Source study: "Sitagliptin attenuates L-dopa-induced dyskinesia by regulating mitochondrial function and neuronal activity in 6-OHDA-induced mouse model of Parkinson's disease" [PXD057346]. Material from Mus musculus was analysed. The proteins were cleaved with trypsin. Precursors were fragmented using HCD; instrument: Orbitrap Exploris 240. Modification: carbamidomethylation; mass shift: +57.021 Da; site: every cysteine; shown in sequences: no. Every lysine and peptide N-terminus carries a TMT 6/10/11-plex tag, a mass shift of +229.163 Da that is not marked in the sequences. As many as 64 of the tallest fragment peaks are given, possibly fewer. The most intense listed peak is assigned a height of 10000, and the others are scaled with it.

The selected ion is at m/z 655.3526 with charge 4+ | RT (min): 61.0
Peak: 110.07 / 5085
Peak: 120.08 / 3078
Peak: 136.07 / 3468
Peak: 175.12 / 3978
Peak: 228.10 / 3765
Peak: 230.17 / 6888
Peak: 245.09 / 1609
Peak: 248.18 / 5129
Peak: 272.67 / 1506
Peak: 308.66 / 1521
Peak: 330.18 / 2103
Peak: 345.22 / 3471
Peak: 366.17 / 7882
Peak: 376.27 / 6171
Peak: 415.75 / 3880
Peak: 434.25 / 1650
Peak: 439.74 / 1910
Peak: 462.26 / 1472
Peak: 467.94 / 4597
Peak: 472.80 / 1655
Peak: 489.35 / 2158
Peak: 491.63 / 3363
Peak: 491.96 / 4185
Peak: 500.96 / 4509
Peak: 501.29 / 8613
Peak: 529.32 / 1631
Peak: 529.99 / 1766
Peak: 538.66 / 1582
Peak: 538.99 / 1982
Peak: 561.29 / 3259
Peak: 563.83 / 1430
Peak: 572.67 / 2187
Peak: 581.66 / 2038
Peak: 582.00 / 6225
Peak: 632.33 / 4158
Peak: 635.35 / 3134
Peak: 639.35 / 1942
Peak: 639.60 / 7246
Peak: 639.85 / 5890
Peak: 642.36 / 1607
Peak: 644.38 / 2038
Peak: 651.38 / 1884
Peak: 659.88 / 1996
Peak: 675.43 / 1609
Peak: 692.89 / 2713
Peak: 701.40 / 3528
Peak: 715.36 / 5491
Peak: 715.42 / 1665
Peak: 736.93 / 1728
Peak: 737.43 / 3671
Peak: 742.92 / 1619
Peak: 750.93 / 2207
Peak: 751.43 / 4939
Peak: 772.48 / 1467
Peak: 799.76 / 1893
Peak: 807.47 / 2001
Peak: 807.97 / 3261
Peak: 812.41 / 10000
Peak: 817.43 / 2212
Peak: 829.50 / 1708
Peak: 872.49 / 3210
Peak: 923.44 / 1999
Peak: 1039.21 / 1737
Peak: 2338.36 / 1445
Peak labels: 175.12 y1, 230.17 whole tag, 308.66 b3^2+, 345.22 y3, 366.17 b4^2+, 434.25 b7^3+, 467.94 b8^3+, 500.96 b9^3+, 501.29 b2, 538.66 b10^3+, 538.99 b10^3+ isotope, 561.29 y5, 581.66 b11^3+, 632.33 y6, 639.35 precursor-CH4SO^4+, 642.36 b7-NH3^2+, 692.89 b8-NH3^2+, 701.40 b8^2+, 715.36 y7-CH4SO, 750.93 b9^2+, 807.47 b10^2+, 807.97 b10^2+ isotope, 812.41 y8-CH4SO
Candidate peptides:
  DRDDIVKTVIEPM[Oxidation]ASEGLR (confidence 99%)
Modifications: oxidation on M13
Error: -12.9 ppm
Cleavages seen: 12 of 18
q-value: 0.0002
From protein: Plasma membrane calcium-transporting ATPase 1 (Atp2b1, G5E829)
Position in protein: 628-646
Taxon: Mus musculus
Observed mass: 2617.381 Da
Order taken from the database: D1-R2, I5-K7, P12-M13, S15-E16, G17-L18